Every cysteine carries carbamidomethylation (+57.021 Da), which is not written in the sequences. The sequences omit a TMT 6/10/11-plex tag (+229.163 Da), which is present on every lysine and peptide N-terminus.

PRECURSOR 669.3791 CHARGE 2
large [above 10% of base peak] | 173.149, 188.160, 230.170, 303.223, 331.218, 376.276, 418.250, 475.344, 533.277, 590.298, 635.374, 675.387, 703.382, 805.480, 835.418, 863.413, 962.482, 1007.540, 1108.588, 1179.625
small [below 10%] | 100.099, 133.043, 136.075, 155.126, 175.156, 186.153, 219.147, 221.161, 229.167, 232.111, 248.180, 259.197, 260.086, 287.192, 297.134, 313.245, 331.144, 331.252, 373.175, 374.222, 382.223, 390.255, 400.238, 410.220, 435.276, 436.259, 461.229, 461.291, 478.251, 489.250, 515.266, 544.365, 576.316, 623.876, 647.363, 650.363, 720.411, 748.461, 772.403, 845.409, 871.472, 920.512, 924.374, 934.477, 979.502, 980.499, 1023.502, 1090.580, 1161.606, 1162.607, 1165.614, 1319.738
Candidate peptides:
1) TSDGLCVK (99%)
Theoretical neutral mass: 1336.7426 Da; Precursor mass error: +0.8 ppm; Explained intensity: 73%; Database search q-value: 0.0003; Organism: Homo sapiens; Measured neutral mass: 1336.744 Da; Residues whose order the peaks leave open: none
Labelled peaks: 133.043: imm(C(cam)) | 230.170: intact tag | 260.086: SDG internal | 303.223: a1 | 331.144: GLC internal | 331.218: b1 | 373.175: SDGL internal | 376.276: y1 | 390.255: a2 | 400.238: b2-H2O | 418.250: b2 | 475.344: y2 | 515.266: b3-H2O | 533.277: b3 | 590.298: b4 | 635.374: y3 | 675.387: a5 | 703.382: b5 | 748.461: y4 | 805.480: y5 | 835.418: a6 | 845.409: b6-H2O | 863.413: b6 | 920.512: y6 | 962.482: b7 | 1007.540: y7

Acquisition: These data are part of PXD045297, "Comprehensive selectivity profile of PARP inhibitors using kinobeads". The sample was obtained from Homo sapiens. Experimental condition: material: lysate mix of HEK293, K-562, HepG2 cells and placenta; method: kinobeads pull-down, TMT labelled. Protein digestion was performed with trypsin.